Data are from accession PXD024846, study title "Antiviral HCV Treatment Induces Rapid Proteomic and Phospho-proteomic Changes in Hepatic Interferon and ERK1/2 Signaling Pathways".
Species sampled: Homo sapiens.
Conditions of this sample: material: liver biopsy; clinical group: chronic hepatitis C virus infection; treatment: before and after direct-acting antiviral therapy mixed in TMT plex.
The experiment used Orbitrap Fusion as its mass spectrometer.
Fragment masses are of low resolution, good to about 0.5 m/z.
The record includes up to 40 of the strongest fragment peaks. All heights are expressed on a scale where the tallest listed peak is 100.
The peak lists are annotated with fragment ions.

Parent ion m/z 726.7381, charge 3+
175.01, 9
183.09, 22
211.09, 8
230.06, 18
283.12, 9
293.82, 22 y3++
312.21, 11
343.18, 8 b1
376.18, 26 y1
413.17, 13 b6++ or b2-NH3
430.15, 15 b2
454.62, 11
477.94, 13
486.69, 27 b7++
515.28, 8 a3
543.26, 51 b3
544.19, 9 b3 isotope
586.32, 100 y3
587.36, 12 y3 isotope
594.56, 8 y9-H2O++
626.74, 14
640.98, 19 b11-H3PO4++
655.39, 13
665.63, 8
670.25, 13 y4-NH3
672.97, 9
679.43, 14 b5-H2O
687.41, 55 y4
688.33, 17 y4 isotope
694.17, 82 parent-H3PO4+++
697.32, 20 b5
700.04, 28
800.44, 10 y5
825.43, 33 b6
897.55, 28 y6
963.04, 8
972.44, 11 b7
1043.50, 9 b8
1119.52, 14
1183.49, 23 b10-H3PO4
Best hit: (+229.16)-ISLPGQM(+15.99)AGT(+79.97)PITPLK(+229.16)
Confidence: 99%
Other contenders: none found
Mods: a TMT 6/10/11-plex tag on the N-terminus, oxidation on M7, phosphorylation on T10 and a TMT 6/10/11-plex tag on K16
Theoretical neutral mass: 2177.1937 Da
Mass error: -0.6 ppm
Source protein: Golgi reassembly-stacking protein 2 (GORASP2, Q9H8Y8)
Protein's organism: Homo sapiens